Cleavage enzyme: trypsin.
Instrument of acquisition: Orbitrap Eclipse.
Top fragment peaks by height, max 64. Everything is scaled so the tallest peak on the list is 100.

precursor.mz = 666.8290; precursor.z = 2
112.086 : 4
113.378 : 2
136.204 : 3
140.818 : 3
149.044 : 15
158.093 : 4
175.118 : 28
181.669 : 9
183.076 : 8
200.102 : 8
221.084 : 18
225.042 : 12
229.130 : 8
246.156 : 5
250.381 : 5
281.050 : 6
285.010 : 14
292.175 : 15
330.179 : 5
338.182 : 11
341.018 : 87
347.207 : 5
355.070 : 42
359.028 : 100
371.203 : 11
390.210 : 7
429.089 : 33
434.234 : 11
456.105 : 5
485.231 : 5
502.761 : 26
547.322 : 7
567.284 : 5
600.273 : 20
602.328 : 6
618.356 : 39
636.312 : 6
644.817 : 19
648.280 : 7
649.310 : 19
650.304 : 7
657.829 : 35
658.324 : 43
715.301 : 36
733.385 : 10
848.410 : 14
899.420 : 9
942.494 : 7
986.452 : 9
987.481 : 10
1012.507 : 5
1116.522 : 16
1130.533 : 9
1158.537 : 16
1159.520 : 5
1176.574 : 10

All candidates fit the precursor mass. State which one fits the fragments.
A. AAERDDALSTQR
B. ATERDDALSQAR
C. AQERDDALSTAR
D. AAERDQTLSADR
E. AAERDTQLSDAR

Result: C, AQERDDALSTAR. Ion matches (b and y): 2 for A, 3 for B, 16 for C, 2 for D and 3 for E.

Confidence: near certain
Marked peaks: y1 +R (175.118); y2 +A (246.156); y3 +T (347.207); y4 +S (434.234); y5 +L (547.322); y6 +A (618.356); y7 +D (733.385); y8 +D (848.410); y9²⁺ +R (502.761); y10²⁺ +E (567.284); b2 +AQ (200.102); b5 +ERD (600.273); b6 +D (715.301); b8 +AL (899.420); b9 +S (986.452); b11 +TA (1158.537); y1-NH3 (158.093); y2-NH3 (229.130); y3-NH3 (330.179); y9-NH3 (987.481); y10-NH3 (1116.522); b2-NH3 (183.076); prec-H2O²⁺ (657.829); imm R-NH3 (112.086)